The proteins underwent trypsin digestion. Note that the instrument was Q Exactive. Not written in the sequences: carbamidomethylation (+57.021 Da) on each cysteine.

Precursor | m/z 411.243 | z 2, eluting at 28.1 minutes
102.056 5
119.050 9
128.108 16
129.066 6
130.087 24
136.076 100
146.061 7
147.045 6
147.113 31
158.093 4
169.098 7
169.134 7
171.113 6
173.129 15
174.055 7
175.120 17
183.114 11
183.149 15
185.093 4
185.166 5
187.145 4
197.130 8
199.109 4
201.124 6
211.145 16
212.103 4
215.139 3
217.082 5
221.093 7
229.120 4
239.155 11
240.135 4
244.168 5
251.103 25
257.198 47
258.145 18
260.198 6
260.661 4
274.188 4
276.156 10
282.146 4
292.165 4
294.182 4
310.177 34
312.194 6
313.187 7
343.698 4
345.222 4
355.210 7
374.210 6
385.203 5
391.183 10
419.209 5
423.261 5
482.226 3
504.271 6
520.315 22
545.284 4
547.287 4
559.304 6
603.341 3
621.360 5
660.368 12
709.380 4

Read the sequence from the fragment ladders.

From precursor m/z 411.243 and charge 2+, the neutral mass comes to 820.471 Da.

From the C-terminus, the y series, with water plus one proton (19.018) as its origin:
y1 147.113: +128.095 = K
y2 310.177: +163.064 = Y
y3 423.261: +113.084 = L/I
y4 520.315: +97.054 = P
y5 621.360: +101.045 = T
Delta (MH+ - last y): 200.12 = possibly L/I + S, or T + V

Reading, N- to C-terminus: (200.12 Da)TPLYK (unresolved stretches are given as masses). L stands for leucine or isoleucine, which have the same mass.

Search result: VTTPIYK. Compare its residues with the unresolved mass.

The gap of 200.12 is VT, calculated 200.116.
Its calculated mass is 820.469 Da, and the precursor gives 820.471.

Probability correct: 98%
Peak annotations:
* 130.087 = y1-NH3
* 136.076 = immonium Y
* 147.113 = y1
* 173.129 = a2
* 183.114 = b2-H2O
* 201.124 = b2
* 260.661 = y4++
* 292.165 = y2-H2O
* 294.182 = int(TPI-H2O)
* 310.177 = y2
* 312.194 = int(TPI)
* 374.210 = int(PIY)
* 423.261 = y3
* 520.315 = y4
* 621.360 = y5